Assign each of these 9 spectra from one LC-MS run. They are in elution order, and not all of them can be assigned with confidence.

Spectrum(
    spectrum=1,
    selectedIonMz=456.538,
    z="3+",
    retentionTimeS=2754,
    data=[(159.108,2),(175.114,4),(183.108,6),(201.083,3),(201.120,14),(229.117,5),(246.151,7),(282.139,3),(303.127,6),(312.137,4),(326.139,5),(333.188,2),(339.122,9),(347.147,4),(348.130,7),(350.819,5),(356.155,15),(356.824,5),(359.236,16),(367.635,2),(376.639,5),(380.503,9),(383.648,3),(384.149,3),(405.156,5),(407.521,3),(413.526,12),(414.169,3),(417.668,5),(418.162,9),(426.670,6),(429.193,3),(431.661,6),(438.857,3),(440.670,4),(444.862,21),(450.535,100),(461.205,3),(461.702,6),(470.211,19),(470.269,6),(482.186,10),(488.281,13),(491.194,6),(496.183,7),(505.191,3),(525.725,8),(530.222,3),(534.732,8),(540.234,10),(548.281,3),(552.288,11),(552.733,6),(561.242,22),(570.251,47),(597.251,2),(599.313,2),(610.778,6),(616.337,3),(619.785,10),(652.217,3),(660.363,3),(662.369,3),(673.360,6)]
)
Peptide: EVAELDGQELAR with a calcium ion in place of two protons (+37.947 Da) (unlocalised) (fairly confident)
Matched peaks: [(201.120, "a2"), (229.117, "b2"), (246.151, "y2"), (356.824, "y9^3"), (359.236, "y3"), (380.503, "y10^3"), (405.156, "y7-NH3^2"), (413.526, "y11^3"), (429.193, "b4"), (450.535, "prec-H2O^3"), (461.205, "y8-H2O^2"), (461.702, "y8-NH3^2"), (470.211, "y8^2"), (470.269, "y4-H2O"), (488.281, "y4"), (525.725, "y9-H2O^2"), (534.732, "y9^2"), (561.242, "y10-H2O^2"), (570.251, "y10^2"), (599.313, "y5-NH3"), (610.778, "y11-H2O^2"), (616.337, "y5"), (619.785, "y11^2"), (673.360, "y6")]

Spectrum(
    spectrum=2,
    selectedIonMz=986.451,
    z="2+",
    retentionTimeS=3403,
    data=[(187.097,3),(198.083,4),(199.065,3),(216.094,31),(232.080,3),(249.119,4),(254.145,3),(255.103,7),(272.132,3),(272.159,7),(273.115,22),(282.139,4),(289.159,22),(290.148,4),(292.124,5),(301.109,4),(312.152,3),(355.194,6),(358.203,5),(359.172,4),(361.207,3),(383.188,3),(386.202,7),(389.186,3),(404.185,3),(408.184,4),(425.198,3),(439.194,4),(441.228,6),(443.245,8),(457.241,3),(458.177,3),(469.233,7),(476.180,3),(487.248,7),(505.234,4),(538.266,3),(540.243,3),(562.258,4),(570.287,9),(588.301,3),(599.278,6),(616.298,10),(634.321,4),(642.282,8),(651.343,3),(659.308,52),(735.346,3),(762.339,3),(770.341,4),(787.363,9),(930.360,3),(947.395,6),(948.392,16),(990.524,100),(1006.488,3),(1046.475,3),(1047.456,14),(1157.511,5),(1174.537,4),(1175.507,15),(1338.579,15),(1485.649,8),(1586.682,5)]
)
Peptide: NTGLTFYQ[Deamidated]VC[Carbamidomethyl]QPGTDNR (fairly confident); NTGLTFYQVC[Carbamidomethyl]Q[Deamidated]PGTDNR (doubtful)
Backbone bonds with an ion: 14 of 16
Matched peaks (first sequence): [(216.094, "b2"), (272.132, "y2-NH3"), (272.159, "TGL internal"), (273.115, "b3"), (289.159, "y2"), (386.202, "b4"), (404.185, "y3"), (469.233, "b5-H2O"), (487.248, "b5"), (505.234, "y4"), (562.258, "y5"), (616.298, "b6-H2O"), (634.321, "b6"), (642.282, "y6-NH3"), (659.308, "y6"), (770.341, "y7-NH3"), (787.363, "y7"), (930.360, "y8-NH3"), (947.395, "y8"), (1046.475, "y9"), (1157.511, "y10-H2O"), (1175.507, "y10"), (1338.579, "y11"), (1485.649, "y12"), (1586.682, "y13")]

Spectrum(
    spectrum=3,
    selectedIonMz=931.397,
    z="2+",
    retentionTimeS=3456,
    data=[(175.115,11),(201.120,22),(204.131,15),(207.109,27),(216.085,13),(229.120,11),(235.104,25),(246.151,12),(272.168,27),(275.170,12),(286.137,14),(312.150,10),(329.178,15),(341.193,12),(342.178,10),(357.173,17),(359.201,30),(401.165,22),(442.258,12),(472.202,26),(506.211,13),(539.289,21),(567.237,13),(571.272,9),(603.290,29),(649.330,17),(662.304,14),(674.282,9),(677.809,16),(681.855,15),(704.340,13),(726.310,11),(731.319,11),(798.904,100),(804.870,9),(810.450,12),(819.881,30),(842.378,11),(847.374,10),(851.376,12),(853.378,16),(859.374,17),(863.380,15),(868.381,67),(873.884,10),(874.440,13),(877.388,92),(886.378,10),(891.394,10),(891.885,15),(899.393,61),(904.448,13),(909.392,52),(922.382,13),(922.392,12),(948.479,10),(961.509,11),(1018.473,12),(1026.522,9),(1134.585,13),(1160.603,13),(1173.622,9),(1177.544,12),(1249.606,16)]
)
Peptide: DLGDAVYSEGLTPM[Oxidation]SPR with a calcium ion in place of two protons (+37.947 Da) (unlocalised) (fairly confident)
Matched peaks: [(201.120, "a2"), (229.120, "b2"), (272.168, "y2"), (286.137, "b3"), (341.193, "y3-H2O"), (342.178, "y3-NH3"), (357.173, "LGDA internal"), (359.201, "y3"), (401.165, "b4"), (472.202, "b5"), (539.289, "y5-CH4SO"), (571.272, "b6"), (603.290, "y5"), (704.340, "y6"), (731.319, "y13^2"), (873.884, "y16^2"), (874.440, "y8"), (899.393, "prec-CH4SO^2"), (922.392, "prec-H2O^2")]

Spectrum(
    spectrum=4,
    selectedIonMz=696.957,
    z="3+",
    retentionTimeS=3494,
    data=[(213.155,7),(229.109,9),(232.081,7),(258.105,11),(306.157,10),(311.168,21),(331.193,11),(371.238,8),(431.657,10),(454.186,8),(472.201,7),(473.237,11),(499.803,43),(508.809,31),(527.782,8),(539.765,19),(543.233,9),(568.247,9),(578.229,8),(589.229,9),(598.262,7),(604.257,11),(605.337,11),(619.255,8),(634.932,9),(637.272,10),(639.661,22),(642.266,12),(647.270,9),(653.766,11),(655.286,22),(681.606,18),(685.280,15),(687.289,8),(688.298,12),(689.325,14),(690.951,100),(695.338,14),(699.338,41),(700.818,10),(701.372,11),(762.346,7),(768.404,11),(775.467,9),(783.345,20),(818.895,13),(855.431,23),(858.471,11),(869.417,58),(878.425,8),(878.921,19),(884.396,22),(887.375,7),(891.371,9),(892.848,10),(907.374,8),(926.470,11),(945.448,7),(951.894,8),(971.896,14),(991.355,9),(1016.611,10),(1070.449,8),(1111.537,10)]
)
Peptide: HQFD[Dehydrated]HQDEWTQSFDMR (doubtful); HQFDHQD[Dehydrated]EWTQSFDMR (doubtful)
Matched peaks (first sequence): [(306.157, "y2"), (568.247, "y4"), (637.272, "y5-H2O"), (647.270, "b5"), (653.766, "b10^2"), (655.286, "y5"), (690.951, "prec-H2O^3"), (783.345, "y6"), (884.396, "y7")]

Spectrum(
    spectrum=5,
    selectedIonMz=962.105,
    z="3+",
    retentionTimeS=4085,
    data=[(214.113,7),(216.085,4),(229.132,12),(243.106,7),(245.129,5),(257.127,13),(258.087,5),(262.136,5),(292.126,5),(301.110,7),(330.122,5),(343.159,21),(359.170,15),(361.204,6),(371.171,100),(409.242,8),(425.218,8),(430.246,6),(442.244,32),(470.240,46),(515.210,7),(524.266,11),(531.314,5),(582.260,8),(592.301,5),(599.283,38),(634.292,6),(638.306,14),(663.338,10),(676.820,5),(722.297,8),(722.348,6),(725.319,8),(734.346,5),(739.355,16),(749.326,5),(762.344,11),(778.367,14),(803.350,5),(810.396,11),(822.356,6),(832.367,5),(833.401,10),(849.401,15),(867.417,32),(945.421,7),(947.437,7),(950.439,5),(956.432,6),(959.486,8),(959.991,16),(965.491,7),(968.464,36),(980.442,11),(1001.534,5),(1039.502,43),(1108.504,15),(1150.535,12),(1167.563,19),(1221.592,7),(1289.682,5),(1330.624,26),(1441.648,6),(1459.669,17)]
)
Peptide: NQQVDLTAENVAQVDLGAMADATGTGTR, carrying a calcium ion in place of two protons (+37.947 Da) at an undetermined site (tentative)
Matched peaks: [(243.106, "b2"), (343.159, "QVD internal"), (371.171, "b3"), (470.240, "b4"), (592.301, "y6"), (663.338, "y7"), (778.367, "y8"), (832.367, "y9-NH3"), (849.401, "y9"), (867.417, "y18^2"), (956.432, "prec-NH3^3"), (980.442, "y10"), (1108.504, "y12"), (1150.535, "y23^2"), (1221.592, "y13")]

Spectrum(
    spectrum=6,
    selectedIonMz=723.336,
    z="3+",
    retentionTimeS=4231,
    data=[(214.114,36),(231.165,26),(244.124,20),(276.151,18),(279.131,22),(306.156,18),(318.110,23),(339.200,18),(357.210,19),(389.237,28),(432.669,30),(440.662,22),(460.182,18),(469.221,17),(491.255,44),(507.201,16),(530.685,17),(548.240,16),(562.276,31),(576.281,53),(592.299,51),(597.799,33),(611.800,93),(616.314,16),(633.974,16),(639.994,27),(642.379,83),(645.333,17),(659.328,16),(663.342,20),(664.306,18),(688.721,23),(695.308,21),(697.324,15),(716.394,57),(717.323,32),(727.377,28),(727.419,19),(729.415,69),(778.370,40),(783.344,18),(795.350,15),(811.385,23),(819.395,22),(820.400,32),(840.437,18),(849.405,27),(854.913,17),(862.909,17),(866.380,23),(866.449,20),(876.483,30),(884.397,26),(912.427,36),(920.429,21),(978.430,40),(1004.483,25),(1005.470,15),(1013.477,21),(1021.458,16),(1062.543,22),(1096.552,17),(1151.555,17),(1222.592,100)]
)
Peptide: AAAMDAPVDLEDAFSPGVLEK + a sodium ion in place of a proton (+21.982 Da) (site open) (fairly confident)
Matched peaks: [(214.114, "b3"), (276.151, "y2"), (318.110, "AMD internal"), (389.237, "y3"), (460.182, "b5"), (642.379, "y6"), (717.323, "prec-H2O^3"), (729.415, "y7"), (819.395, "y15^2"), (854.913, "y16^2"), (876.483, "y8"), (912.427, "y17^2"), (1004.483, "y19-H2O^2"), (1013.477, "y19^2"), (1062.543, "y10")]

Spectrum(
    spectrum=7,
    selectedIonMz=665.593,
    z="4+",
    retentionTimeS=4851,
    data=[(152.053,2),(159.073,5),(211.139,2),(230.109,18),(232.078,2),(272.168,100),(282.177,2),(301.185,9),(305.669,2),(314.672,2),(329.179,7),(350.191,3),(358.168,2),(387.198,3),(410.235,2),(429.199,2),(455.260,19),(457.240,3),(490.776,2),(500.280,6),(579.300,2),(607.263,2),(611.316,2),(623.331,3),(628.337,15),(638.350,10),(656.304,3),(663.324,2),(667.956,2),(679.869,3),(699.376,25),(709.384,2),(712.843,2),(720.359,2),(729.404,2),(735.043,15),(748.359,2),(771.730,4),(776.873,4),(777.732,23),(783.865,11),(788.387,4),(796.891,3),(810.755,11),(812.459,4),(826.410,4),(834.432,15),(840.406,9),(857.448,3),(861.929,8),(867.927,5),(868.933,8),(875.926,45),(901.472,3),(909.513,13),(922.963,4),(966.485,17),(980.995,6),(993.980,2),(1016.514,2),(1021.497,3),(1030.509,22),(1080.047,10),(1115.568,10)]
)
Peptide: no peptide assigned

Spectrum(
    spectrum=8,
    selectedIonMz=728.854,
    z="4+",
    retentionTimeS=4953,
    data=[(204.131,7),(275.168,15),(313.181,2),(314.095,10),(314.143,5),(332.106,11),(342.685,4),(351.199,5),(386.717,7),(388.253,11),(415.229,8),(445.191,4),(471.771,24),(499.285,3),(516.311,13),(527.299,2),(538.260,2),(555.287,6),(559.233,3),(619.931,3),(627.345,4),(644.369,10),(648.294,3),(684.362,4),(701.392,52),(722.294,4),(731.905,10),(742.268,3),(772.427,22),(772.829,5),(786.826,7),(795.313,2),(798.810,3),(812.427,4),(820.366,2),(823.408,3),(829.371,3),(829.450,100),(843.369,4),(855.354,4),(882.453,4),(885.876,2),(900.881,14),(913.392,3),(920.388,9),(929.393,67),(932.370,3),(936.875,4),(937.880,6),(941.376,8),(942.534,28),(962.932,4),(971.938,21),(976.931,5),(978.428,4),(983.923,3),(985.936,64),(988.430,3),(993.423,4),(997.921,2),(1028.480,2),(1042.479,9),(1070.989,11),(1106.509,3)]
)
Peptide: DSEINYSGPSVGSQILDGILGAGQQIAGK + a potassium ion in place of a proton (+37.956 Da) (site open) (fairly confident)
Matched peaks: [(204.131, "y2"), (275.168, "y3"), (314.095, "b3-H2O"), (314.143, "GQQ internal"), (332.106, "b3"), (342.685, "y7-NH3^2"), (351.199, "y7^2"), (386.717, "y8^2"), (388.253, "y4"), (415.229, "y9^2"), (445.191, "b4"), (471.771, "y10^2"), (499.285, "y5-NH3"), (516.311, "y5"), (559.233, "b5"), (627.345, "y6-NH3"), (644.369, "y6"), (684.362, "y7-NH3"), (701.392, "y7"), (722.294, "b6"), (772.427, "y8"), (812.427, "y9-NH3"), (829.450, "y9"), (882.453, "y18^2"), (942.534, "y10")]

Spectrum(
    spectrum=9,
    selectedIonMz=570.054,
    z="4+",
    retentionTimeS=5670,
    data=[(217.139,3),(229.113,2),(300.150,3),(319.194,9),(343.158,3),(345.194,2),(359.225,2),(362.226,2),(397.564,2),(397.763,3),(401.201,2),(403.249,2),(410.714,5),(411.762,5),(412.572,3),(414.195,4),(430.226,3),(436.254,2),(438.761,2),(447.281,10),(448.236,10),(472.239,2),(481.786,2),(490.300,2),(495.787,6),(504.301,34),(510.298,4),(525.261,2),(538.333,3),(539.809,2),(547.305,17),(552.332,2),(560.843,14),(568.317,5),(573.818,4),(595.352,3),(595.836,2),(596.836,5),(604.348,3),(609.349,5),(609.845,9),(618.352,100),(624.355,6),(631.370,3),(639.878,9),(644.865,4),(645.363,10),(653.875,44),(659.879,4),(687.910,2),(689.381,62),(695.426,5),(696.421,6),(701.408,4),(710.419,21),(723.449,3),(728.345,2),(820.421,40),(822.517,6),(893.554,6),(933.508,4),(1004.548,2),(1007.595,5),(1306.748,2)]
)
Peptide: no peptide assigned

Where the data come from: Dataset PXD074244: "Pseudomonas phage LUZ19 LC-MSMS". The sample is from Pseudomonas phage LUZ19. Proteomic characterisation of purified virions of the lytic Pseudomonas aeruginosa phage LUZ19, done alongside cryo-electron microscopy of the virion structure and cryo-electron tomography of its attachment to host cells. A single sample was analysed to identify the virion proteins. SDT buffer lysis (SDS, DTT, 95°C), FASP trypsin digestion; nanoLC on Acclaim PepMap C18 (100 min gradient) with Impact II QTOF, CaptiveSpray nanoBooster, data-dependent CID MS/MS. Enzymatic digestion was performed using trypsin. Recorded on impact II.